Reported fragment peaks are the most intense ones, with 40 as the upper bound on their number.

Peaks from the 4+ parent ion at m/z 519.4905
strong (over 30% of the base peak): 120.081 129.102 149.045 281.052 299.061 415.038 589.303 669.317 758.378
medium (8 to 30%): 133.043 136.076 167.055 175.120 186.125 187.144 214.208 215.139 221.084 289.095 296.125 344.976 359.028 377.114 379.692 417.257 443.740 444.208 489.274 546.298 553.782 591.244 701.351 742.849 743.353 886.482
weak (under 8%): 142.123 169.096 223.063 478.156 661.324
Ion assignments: 175.120 [y1 +R], 417.257 [y3 +GK(+57.02)], 546.298 [y4 +E], 661.324 [y5 +D], 758.378 [y6 +P], 379.692 [y6(2+)], 443.740 [y7(2+) +K], 553.782 [y9(2+) +GY], 589.303 [y10(2+) +A], 669.317 [y11(2+) +C(+57.02)], 742.849 [y12(2+) +F], 215.139 [b2 +IT], 444.208 [b4 +DN], 591.244 [b5 +M(+15.99)], 187.144 [a2], 289.095 [internal-C(+57.02)AG], 377.114 [internal-DNM(+15.99)], 120.081 [immonium F], 133.043 [immonium C(cam)], 136.076 [immonium Y], 743.353 [y12(2+) iso1]
Putative peptide: ITDNM(+15.99)FC(+57.02)AGYKPDEGK(+57.02)R (prob. 0.70)

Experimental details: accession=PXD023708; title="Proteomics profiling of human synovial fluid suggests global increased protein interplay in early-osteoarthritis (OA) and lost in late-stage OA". Source organism: Homo sapiens. Recorded for this sample: material: synovial fluid; clinical group: knee osteoarthritis. The peptides come from proteins digested with trypsin. The instrument was Q Exactive HF-X, and the fragmentation method was HCD.